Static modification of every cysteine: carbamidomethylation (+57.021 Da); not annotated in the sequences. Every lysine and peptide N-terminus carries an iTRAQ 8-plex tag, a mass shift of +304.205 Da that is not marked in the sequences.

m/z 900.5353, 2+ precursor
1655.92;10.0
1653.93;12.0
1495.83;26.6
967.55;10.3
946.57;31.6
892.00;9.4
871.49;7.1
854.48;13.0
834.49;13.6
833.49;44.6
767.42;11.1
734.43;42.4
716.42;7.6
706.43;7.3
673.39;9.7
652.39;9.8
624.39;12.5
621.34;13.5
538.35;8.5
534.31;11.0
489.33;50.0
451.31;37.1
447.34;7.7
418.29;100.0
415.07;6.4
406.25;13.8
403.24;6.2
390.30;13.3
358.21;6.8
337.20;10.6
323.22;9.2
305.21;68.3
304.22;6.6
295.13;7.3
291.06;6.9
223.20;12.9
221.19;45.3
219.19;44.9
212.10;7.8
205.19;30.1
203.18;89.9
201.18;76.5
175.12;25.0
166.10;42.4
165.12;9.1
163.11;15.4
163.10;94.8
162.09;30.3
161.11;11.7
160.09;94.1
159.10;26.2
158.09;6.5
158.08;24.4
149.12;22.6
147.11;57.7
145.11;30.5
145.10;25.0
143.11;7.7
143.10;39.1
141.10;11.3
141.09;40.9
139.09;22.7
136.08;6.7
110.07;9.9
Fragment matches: 305.21 = whole tag, 406.25 = b1, 451.31 = y1, 534.31 = b2, 538.35 = y2, 621.34 = b3, 706.43 = a4, 716.42 = b4-18, 734.43 = b4, 833.49 = b5, 854.48 = y5, 892.00 = prec-17^2+, 946.57 = b6, 967.55 = y6
Match: TQSLVISTQSK
P(correct): 90%
Chemical formula: C64[13C]14H138N20[15N]2O25
Calculated mass: 1799.0614 Da
Matched intensity: 20%
Organism: Microcystis aeruginosa
Residues the ladder does not order: S7-Q9

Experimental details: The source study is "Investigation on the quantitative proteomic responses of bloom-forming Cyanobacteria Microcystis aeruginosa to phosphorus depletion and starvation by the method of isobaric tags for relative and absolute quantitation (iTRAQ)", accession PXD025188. The sample was obtained from Microcystis aeruginosa. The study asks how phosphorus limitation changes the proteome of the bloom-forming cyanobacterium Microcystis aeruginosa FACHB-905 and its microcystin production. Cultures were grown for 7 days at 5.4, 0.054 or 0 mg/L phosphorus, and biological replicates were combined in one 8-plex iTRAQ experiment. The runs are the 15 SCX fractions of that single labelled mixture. Sample conditions: strain: FACHB-905; material: cells; medium: BG-11 with varied phosphorus; time: 7 days; mixed conditions: phosphorus 5.4 mg/L (2 replicates), 0.054 mg/L (3 replicates), 0 mg/L (3 replicates); fraction: SCX fraction 10. Protein digestion was performed with trypsin. Setup: Q Exactive HF, HCD.